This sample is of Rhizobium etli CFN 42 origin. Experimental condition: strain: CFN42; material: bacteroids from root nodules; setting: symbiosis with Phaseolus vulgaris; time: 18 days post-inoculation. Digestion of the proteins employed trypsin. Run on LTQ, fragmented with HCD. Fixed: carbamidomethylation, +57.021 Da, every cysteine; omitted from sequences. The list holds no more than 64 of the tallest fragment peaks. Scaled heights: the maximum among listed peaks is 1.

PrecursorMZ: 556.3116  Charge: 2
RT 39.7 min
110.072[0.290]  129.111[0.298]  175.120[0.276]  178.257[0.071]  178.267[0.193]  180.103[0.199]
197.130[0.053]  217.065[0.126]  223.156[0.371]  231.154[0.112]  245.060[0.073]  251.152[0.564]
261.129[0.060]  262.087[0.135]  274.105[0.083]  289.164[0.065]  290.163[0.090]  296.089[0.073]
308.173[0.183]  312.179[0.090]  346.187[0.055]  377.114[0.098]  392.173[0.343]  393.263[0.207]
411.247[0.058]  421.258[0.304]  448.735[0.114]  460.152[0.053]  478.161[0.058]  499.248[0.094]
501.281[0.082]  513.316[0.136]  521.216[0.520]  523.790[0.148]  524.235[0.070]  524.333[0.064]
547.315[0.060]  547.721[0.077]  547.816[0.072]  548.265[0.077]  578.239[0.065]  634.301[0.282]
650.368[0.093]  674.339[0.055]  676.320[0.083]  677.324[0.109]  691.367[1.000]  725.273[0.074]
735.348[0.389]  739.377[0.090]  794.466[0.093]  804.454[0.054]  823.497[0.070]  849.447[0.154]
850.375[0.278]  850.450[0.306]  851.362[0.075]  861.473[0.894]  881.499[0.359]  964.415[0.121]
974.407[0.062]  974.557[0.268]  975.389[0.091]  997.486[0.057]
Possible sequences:
* HLGIPAGPHGR, 99%
Calculated mass: 1110.6047 Da | Explained intensity: 41% | Backbone bonds with an ion: 5 of 10 | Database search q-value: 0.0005 | From protein: Phosphopentomutase (deoB, Q2KDR4) | Protein positions: 393-403 | Protein's organism: Rhizobium etli | Stretches of unproven order: P5-G10
Peak assignments: 110.072: H immonium, 175.120: y1, 223.156: a2, 251.152: b2, 290.163: b3-H2O, 308.173: b3, 346.187: y7²⁺, 393.263: a4, 421.258: b4, 674.339: y7-NH3, 691.367: y7, 804.454: y8, 861.473: y9, 974.557: y10